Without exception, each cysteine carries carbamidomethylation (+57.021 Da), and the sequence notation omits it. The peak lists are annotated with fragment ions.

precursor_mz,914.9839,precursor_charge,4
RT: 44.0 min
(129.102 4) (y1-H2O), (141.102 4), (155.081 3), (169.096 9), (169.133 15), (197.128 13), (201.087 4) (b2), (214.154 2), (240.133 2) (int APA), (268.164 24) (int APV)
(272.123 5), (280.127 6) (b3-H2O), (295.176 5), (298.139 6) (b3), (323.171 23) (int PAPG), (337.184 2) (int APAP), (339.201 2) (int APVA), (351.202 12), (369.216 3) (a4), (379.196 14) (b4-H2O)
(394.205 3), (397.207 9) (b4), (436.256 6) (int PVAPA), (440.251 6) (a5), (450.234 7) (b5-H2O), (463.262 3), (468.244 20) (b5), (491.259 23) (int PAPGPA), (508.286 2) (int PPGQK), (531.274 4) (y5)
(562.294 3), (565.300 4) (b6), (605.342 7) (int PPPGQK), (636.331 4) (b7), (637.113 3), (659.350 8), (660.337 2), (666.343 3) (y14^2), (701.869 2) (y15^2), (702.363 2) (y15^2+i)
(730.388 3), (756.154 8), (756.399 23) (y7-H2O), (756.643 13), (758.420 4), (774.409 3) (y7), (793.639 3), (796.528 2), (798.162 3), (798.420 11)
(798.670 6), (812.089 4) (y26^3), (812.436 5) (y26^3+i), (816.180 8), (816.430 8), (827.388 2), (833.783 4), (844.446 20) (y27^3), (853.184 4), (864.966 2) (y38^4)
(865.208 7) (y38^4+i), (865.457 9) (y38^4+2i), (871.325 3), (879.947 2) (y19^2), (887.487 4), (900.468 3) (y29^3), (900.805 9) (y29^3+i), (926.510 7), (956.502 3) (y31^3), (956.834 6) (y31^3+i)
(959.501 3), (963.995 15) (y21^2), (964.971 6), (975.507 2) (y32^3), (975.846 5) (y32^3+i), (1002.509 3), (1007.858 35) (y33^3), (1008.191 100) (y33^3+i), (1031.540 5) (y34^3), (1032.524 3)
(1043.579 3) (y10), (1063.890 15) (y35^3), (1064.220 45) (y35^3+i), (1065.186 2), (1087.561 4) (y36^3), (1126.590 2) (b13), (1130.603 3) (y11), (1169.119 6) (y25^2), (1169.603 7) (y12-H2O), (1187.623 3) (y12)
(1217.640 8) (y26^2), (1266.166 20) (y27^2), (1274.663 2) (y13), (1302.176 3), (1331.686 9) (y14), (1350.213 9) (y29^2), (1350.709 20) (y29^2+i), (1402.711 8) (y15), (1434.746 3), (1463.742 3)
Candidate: EAPVAPAPGPAPAPPPGQKPAGEAVAGSGSGVLSRPASEK
P(correct): 99%
Calculated monoisotopic mass: 3655.8958 Da
Precursor mass error: +2.9 ppm
Bonds covered: 22 of 39
Protein: Protein bassoon (Bsn, O88737)
Taxon: Mus musculus
Neutral mass: 3655.906 Da
Residues whose order the peaks leave open: E1-A2, P10-A11, P12-A13, P16-K19, P20-A21, G22-V25, G31-L33, S34-R35, P36-K40

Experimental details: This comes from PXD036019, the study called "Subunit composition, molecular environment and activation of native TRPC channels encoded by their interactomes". The study covers Mus musculus and Rattus norvegicus. The digestion used trypsin.